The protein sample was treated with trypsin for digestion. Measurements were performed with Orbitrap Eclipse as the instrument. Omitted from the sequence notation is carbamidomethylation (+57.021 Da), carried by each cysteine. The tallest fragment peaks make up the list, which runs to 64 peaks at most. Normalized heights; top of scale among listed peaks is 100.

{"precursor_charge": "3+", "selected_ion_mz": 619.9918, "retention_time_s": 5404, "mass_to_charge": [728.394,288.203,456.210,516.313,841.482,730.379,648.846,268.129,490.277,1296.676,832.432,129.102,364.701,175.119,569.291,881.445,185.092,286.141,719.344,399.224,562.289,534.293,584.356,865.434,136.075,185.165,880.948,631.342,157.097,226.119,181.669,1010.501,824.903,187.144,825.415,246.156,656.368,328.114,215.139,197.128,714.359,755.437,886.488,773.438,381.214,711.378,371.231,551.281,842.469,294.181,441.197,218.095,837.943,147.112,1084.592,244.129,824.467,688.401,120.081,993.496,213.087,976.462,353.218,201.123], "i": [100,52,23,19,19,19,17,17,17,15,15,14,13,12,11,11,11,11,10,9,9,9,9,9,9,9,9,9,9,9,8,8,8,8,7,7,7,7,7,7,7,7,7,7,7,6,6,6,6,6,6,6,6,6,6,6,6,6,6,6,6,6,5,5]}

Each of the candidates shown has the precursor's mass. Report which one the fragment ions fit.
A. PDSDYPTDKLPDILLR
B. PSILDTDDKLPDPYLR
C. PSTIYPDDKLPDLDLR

It is C, PSTIYPDDKLPDLDLR. Matching the b and y ions to the spectrum gives 4 for A, 4 for B and 16 for C.

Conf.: 0.99
Fragment annotation:
728.394 → y6
288.203 → y2
456.210 → int PDDK
516.313 → y4
841.482 → y7
730.379 → y12++
648.846 → y11++
268.129 → b3-H2O
1296.676 → y11
364.701 → y6++
175.119 → y1
569.291 → int PDDKL
881.445 → y15++ 13C
185.092 → b2
286.141 → b3
399.224 → b4
562.289 → b5
534.293 → y9-NH3++
136.075 → Y immonium
880.948 → y15++
631.342 → y5
157.097 → a2
187.144 → int TI-CO
328.114 → int PDD
215.139 → int TI
197.128 → int TI-H2O
381.214 → b4-H2O
711.378 → y6-NH3
371.231 → a4
441.197 → int PDLD
1084.592 → y9
244.129 → int DK
213.087 → int PD